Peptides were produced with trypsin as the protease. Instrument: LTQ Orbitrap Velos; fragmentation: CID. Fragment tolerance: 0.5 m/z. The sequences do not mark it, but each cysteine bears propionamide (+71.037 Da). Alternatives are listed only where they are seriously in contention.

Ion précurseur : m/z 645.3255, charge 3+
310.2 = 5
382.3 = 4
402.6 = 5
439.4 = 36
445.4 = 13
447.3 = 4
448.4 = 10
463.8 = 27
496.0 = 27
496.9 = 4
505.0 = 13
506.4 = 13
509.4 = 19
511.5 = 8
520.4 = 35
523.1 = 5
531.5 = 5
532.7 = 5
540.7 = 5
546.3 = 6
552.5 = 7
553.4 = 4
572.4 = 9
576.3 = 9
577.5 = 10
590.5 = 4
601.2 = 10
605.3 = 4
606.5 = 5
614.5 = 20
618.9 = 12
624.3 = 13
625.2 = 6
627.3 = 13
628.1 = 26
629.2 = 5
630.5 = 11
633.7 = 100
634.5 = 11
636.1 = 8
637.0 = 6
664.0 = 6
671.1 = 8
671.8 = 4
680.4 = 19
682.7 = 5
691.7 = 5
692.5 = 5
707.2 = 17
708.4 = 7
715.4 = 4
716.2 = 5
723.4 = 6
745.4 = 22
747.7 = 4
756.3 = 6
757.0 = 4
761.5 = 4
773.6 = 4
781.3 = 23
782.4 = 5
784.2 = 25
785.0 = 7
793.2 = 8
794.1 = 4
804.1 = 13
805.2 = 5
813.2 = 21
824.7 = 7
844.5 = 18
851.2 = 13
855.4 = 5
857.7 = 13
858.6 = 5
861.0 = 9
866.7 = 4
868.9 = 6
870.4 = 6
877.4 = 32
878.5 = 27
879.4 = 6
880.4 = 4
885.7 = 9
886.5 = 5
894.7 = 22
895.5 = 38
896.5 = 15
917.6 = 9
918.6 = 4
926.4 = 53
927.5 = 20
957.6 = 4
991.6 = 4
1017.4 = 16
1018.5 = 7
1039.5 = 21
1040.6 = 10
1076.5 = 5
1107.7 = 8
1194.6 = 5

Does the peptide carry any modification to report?
Nope.

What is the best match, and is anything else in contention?
DSFPHVTAAINTQEIYK
Probability: 99%
Could also be: none

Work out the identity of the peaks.
y2 = 310.2, b4 = 447.3, y7^2 = 448.4, b9^2 = 463.8, y8^2 = 505.0, b10-18^2 = 511.5, b10^2 = 520.4, b11^2 = 577.5, b12-18^2 = 618.9, b12^2 = 628.1, y5 = 680.4, y6 = 781.3, y6 13C = 782.4, b15-18^2 = 804.1, b15^2 = 813.2, b8 = 855.4, b16-18^2 = 885.7, b16^2 = 894.7, y7 = 895.5, y7 13C = 896.5, b9 = 926.4, b9 13C = 927.5, b10 = 1039.5, b10 13C = 1040.6